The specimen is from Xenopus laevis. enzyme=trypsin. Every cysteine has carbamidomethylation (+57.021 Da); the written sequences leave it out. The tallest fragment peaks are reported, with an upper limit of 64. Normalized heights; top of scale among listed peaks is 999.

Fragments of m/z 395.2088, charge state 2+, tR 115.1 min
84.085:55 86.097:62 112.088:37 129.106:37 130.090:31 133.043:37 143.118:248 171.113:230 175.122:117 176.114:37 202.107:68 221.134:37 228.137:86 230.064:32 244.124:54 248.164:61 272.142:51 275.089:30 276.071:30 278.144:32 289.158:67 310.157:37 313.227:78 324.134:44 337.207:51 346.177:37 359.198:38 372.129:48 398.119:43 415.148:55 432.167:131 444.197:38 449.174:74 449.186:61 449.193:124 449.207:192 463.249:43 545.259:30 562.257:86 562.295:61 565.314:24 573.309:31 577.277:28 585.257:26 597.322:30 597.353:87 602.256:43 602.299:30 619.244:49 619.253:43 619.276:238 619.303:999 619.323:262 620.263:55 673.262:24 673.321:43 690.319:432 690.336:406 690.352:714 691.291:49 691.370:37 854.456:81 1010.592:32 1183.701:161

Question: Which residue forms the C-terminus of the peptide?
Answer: Arginine (R)

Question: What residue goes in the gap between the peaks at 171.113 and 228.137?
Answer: The residue matching the gap of 57.024 is glycine (G), residue mass 57.021.

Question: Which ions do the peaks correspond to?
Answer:
ion	m/z
y1	175.12
y2	289.16
y3	449.19
y4	562.30
y5	619.30
y5²⁺	310.16
y6	690.34
b2	171.11
b3	228.14
y2-NH3	272.14
y3-NH3	432.17
y4-NH3	545.26
y5-NH3	602.26
y6-NH3	673.32
a2	143.12
immonium L/I	86.10
immonium R-NH3	112.09
immonium C(cam)	133.04

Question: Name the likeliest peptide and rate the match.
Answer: VAGLCNR
Estimated probability: 99%

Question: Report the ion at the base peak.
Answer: That's y5 at m/z 619.303, in other words the last 5 residues (GLCNR), charge 1+.

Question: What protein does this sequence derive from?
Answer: Sodium/potassium-transporting ATPase subunit alpha-1 (atp1a1, Q92123), residues 426 to 432; the same sequence is also encoded elsewhere (other genes: 5).

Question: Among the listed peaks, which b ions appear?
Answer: b2 and b3.

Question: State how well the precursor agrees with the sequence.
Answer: The calculated m/z comes out at 395.2054, for an error of +8.5 ppm.